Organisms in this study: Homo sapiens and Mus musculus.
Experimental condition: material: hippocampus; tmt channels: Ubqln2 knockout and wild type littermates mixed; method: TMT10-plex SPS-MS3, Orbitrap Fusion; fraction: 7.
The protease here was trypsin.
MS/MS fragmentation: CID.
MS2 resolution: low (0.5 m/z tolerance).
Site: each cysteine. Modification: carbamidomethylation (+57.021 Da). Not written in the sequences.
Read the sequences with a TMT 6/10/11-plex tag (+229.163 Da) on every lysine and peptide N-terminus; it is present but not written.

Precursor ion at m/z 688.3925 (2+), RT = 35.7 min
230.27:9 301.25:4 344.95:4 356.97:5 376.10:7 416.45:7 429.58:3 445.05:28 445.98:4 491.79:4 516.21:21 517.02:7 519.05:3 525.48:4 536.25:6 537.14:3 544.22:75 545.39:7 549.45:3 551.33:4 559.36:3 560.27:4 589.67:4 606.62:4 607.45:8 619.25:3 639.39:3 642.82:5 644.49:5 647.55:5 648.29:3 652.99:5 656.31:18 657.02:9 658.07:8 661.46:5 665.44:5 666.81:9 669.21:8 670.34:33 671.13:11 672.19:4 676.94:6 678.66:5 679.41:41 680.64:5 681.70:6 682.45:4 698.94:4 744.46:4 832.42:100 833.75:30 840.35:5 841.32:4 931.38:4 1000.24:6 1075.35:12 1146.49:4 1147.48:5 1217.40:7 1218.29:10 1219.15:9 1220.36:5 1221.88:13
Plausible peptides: {"ASGVPQACK": 0.98}
Modified residues: only the fixed ones
Elemental formula: C53[13C]8H104N14[15N]2O17S
Explained intensity: 48%
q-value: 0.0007
Observed mass: 1374.770 Da
Residues the ladder does not order: S2-G3, P5-A7
Explained peaks:
230.27 9 none
301.25 4 b(1)
344.95 4 none
356.97 5 none
376.10 7 y(1)
416.45 7 none
429.58 3 none
445.05 28 b(3)
445.98 4 b(3) isotope
491.79 4 none
516.21 21 a(4)
517.02 7 none
519.05 3 none
525.48 4 none
536.25 6 y(2)
537.14 3 none
544.22 75 b(4)
545.39 7 b(4) isotope
549.45 3 none
551.33 4 none
559.36 3 none
560.27 4 none
589.67 4 none
606.62 4 none
607.45 8 none
619.25 3 none
639.39 3 none
642.82 5 none
644.49 5 none
647.55 5 none
648.29 3 none
652.99 5 none
656.31 18 none
657.02 9 none
658.07 8 none
661.46 5 none
665.44 5 none
666.81 9 none
669.21 8 none
670.34 33 none
671.13 11 none
672.19 4 none
676.94 6 none
678.66 5 none
679.41 41 p-H2O^2+
680.64 5 none
681.70 6 none
682.45 4 none
698.94 4 none
744.46 4 none
832.42 100 y(5)
833.75 30 none
840.35 5 b(7)
841.32 4 none
931.38 4 y(6)
1000.24 6 none
1075.35 12 y(8)
1146.49 4 none
1147.48 5 none
1217.40 7 none
1218.29 10 none
1219.15 9 none
1220.36 5 none
1221.88 13 none